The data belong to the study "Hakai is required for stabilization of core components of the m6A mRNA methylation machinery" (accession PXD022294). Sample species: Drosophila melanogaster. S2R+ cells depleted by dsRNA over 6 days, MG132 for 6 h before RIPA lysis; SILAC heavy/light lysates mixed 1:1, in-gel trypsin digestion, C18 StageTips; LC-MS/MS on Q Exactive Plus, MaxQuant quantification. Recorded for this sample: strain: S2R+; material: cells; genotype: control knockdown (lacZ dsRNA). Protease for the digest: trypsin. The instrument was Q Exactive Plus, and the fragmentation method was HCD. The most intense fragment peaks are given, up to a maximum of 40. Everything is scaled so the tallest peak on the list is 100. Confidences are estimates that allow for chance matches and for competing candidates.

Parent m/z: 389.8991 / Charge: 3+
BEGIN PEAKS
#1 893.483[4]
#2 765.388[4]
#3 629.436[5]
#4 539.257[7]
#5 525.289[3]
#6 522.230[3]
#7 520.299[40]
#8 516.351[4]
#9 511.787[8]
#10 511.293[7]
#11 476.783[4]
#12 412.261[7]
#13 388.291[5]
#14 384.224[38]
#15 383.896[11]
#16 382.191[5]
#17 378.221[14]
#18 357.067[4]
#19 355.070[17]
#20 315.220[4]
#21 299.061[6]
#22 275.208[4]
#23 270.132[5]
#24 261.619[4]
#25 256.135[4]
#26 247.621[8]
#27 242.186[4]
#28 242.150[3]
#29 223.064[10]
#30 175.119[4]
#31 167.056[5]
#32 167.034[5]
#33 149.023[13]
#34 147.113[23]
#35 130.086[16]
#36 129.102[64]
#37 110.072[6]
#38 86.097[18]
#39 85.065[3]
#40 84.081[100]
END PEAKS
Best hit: KSEGHLQLKK [0.99]
Modified residues: none; Formula: C51H90N16O15; Calculated monoisotopic mass: 1166.6772 Da; Precursor error: -1.4 ppm; Bond coverage: 8 of 9; Order not fixed by the main ion series: G4-H5
Peak identities:
BEGIN PEAKS
#1 893.483[4] b8
#2 765.388[4] ?
#3 629.436[5] y5
#4 539.257[7] b5
#5 525.289[3] ?
#6 522.230[3] b5-NH3
#7 520.299[40] y9 2+
#8 516.351[4] y4
#9 511.787[8] y9-NH3 2+
#10 511.293[7] b9 2+
#11 476.783[4] y8 2+
#12 412.261[7] y7 2+
#13 388.291[5] y3
#14 384.224[38] precursor-NH3 3+
#15 383.896[11] precursor-H2O 3+
#16 382.191[5] b7-NH3 2+
#17 378.221[14] ?
#18 357.067[4] ?
#19 355.070[17] ?
#20 315.220[4] y5 2+
#21 299.061[6] ?
#22 275.208[4] y2
#23 270.132[5] b5 2+
#24 261.619[4] b5-NH3 2+
#25 256.135[4] ?
#26 247.621[8] ?
#27 242.186[4] int LK
#28 242.150[3] int LQ
#29 223.064[10] ?
#30 175.119[4] ?
#31 167.056[5] ?
#32 167.034[5] ?
#33 149.023[13] ?
#34 147.113[23] y1
#35 130.086[16] y1-NH3
#36 129.102[64] y1-H2O
#37 110.072[6] imm H
#38 86.097[18] imm L/I
#39 85.065[3] ?
#40 84.081[100] imm K-NH3
END PEAKS